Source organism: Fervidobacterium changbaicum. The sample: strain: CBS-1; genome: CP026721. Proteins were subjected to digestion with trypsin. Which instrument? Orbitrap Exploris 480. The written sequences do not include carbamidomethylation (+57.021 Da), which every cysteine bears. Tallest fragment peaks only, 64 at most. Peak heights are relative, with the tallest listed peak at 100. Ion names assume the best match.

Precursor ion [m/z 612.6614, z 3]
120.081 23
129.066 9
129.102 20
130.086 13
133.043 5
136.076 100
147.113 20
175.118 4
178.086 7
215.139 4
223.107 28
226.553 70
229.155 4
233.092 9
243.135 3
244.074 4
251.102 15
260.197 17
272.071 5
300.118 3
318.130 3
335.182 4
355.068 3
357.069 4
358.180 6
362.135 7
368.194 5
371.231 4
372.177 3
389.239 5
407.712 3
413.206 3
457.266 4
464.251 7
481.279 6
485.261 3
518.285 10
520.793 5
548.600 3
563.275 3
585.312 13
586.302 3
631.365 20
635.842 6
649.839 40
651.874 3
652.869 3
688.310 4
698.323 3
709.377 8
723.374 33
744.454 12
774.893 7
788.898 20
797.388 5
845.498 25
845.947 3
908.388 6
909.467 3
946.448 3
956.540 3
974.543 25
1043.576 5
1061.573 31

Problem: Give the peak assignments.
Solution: 147.113 = y1, 260.197 = y2, 909.467 = y7, 586.302 = b5, 358.180 = b6^2+, 407.712 = b7^2+, 464.251 = b8^2+, 520.793 = b9^2+, 585.312 = b10^2+, 649.839 = b11^2+, 723.374 = b12^2+, 788.898 = b13^2+, 129.102 = y1-H2O, 130.086 = y1-NH3, 698.323 = b6-NH3, 797.388 = b7-NH3, 372.177 = int(IEE), 485.261 = int(IIEE), 120.081 = immonium F

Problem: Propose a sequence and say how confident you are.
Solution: RRGESEVIIEEFMIK
Estimated probability: 99%

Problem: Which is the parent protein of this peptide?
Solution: Ribonuclease R (rnr, A0AAE5XC99), residues 433 to 447.

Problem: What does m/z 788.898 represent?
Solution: What appears at m/z 788.898 is b13^2+, namely the first 13 residues (RRGESEVIIEEFM), charge 2+.

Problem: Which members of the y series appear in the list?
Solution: y1, y2 and y7.

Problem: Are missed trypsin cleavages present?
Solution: 2; cleavage was missed after R1 and R2.